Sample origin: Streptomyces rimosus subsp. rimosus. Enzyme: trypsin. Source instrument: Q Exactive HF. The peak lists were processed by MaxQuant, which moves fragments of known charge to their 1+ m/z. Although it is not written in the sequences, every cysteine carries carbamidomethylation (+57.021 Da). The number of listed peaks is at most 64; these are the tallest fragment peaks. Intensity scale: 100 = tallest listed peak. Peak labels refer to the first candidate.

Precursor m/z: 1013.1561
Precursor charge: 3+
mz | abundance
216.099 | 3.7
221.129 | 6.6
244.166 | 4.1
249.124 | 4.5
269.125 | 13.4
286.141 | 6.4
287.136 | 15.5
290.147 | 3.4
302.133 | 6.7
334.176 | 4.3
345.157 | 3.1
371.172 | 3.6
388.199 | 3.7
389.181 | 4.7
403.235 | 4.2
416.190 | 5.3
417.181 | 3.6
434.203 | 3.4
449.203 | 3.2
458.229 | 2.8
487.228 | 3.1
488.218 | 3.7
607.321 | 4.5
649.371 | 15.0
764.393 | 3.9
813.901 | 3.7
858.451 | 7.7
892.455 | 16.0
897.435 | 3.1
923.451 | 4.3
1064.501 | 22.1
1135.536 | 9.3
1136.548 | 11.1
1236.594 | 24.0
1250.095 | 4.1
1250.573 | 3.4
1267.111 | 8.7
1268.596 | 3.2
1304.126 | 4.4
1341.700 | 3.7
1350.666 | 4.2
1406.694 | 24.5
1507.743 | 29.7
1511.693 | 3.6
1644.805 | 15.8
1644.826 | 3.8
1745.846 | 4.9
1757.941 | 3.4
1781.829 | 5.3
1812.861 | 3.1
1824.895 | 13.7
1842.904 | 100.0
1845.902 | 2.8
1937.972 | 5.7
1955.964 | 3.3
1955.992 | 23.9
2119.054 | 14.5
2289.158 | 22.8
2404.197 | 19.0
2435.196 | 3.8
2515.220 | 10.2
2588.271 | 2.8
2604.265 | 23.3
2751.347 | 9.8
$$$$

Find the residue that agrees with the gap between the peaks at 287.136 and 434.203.
The distance between the peaks is 147.067, which fits the residue mass of phenylalanine (F), 147.068.

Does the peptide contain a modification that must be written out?
No, there is none to report.

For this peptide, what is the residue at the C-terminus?
Arginine, written R.

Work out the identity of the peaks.
216.099: int(NT), 221.129: int(TF-CO), 249.124: int(TF), 269.125: b3-H2O+, 286.141: int(DGL), 287.136: b3+, 290.147: y2+, 334.176: int(GLY), 403.235: y3+, 416.190: b4-H2O+, 417.181: b4-NH3+, 434.203: b4+, 449.203: int(TFAE), 487.228: b5-H2O+, 488.218: b5-NH3+, 607.321: int(PTHTGL), 649.371: y5+, 764.393: y6+, 813.901: y15-H2O++, 892.455: y7+, 1064.501: y9+, 1135.536: y10+, 1136.548: y10+ M+1, 1236.594: y11+, 1267.111: y23++, 1268.596: b24++, 1406.694: y13+, 1507.743: y14+, 1644.805: y15+, 1745.846: y16+, 1824.895: y17-H2O+, 1842.904: y17+, 1937.972: y18-H2O+, 1955.964: b19-H2O+, 1955.992: y18+, 2119.054: y19+, 2289.158: y21+, 2404.197: y22+, 2515.220: y23-H2O+, 2604.265: y24+, 2751.347: y25+

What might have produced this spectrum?
ANTFAEDGLYLPTHTGLTAGDQDFVIDR (0.99)

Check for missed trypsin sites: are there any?
None were missed.

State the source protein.
dTDP-3-amino-3,6-dideoxy-alpha-D-galactopyranose transaminase (fdtB1, A0ABY3YU53), residues 317 to 344.